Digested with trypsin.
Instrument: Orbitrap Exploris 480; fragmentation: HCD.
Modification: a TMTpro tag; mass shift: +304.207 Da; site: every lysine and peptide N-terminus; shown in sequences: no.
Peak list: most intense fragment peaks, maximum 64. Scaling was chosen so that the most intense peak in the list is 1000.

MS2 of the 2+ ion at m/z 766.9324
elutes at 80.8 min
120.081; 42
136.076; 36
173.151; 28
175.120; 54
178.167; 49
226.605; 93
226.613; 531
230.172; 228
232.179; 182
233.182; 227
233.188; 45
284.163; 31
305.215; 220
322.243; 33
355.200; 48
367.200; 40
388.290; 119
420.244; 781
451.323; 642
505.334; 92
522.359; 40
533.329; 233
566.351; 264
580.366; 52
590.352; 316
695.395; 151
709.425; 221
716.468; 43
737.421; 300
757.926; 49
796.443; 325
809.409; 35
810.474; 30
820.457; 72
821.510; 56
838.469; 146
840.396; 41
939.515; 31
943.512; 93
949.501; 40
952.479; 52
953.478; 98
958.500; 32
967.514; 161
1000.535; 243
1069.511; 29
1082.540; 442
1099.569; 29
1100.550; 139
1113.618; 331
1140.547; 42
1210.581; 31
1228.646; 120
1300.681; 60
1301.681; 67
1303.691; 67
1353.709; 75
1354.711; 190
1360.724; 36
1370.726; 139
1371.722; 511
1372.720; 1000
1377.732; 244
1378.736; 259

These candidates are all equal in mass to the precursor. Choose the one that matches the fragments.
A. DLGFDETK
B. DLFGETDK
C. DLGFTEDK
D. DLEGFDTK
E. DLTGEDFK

Candidate C. Matched b and y ions per candidate: 10 for A, 10 for B, 14 for C, 6 for D and 6 for E.

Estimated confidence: high, 99%
Ions assigned: b1+ at 420.244, y1+ at 451.323, b7+ at 1082.540, y7+ at 1113.618, y4+ at 796.443, b3+ at 590.352, b4+ at 737.421, y2+ at 566.351, y6+ at 1000.535, b2+ at 533.329, a4+ at 709.425, cleaved tag at 305.215, b6+ at 967.514, y3+ at 695.395, b5+ at 838.469, y5+ at 943.512, a2+ at 505.334, b5-H2O+ at 820.457, precursor-H2O++ at 757.926, immonium F at 120.081, b6-H2O+ at 949.501, a6+ at 939.515, a5+ at 810.474